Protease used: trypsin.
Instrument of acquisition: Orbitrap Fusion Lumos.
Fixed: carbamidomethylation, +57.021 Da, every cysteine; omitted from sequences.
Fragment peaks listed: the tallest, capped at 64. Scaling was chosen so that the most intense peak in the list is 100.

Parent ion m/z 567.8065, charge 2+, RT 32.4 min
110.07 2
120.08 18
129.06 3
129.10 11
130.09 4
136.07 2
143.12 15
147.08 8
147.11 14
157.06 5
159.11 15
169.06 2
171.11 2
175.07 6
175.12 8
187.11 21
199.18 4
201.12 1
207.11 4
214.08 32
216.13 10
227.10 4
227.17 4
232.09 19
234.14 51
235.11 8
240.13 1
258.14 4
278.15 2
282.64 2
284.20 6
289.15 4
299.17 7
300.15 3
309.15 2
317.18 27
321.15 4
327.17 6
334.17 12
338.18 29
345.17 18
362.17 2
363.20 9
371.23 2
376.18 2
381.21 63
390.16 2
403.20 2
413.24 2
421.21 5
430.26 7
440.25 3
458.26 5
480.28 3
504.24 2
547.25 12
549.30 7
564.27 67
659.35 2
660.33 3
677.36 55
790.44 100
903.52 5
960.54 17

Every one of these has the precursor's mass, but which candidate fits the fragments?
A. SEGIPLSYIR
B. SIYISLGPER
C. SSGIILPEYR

Option C. Number of matched b and y ions: 1 for A, 2 for B and 11 for C.

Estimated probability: 0.99
Peak labels: 136.07 Imm-Y; 143.12 internal-GI-CO; 147.08 a2; 157.06 b2-H2O; 171.11 internal-GI; 175.07 b2; 175.12 y1; 199.18 internal-II-CO; 214.08 b3-H2O; 227.10 internal-PE; 227.17 internal-II; 232.09 b3; 240.13 internal-SGI-H2O; 258.14 internal-SGI; 284.20 internal-GII; 317.18 a4; 321.15 y2-NH3; 327.17 b4-H2O; 338.18 y2; 345.17 b4; 371.23 internal-SGII; 390.16 internal-PEY; 430.26 a5; 440.25 b5-H2O; 458.26 b5; 547.25 y4-NH3; 564.27 y4; 659.35 y5-H2O; 660.33 y5-NH3; 677.36 y5; 790.44 y6; 903.52 y7; 960.54 y8